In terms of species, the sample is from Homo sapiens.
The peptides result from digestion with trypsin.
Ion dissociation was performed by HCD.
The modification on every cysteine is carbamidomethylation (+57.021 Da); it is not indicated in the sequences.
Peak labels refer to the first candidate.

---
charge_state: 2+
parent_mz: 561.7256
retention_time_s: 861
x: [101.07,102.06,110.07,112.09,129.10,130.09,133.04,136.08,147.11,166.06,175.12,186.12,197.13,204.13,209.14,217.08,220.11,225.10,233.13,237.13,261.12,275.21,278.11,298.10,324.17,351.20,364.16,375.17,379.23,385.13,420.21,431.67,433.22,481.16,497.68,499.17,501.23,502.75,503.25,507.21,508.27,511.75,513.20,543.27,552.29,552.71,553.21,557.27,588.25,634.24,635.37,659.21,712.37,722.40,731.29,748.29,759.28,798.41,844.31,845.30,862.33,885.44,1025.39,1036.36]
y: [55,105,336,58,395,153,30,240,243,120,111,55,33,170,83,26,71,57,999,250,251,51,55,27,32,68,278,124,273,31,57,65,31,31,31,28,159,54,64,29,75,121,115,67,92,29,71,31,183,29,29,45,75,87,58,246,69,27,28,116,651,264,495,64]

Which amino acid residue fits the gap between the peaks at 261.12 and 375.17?
The residue mass of asparagine (N) is 114.04, which matches the gap of 114.05.

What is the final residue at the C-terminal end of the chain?
Lysine, i.e. K.

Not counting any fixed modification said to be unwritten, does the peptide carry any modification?
No.

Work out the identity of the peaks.
110.07 imm H
129.10 y1-18
130.09 y1-17
133.04 imm C(cam)
136.08 imm Y
147.11 y1
186.12 y2-18
204.13 y2
225.10 int. SH
233.13 a2
261.12 b2
278.11 int. YN
298.10 int. HC
364.16 y3
375.17 b3
385.13 int. CSH
431.67 y7^2
499.17 int. NCSH
501.23 y4
513.20 y8^2
553.21 prec-17^2
588.25 y5
731.29 a6
748.29 y6
759.28 b6
844.31 y7-18
845.30 y7-17
862.33 y7
1025.39 y8

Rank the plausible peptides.
* PYNCSHCGK - 99%
Likely co-fragmented peptide: VHSLQHSGEK/2 at m/z 561.29, with b2 237.13, b3 324.17, y4 420.21, y5 557.27, y7 798.41, y8 885.44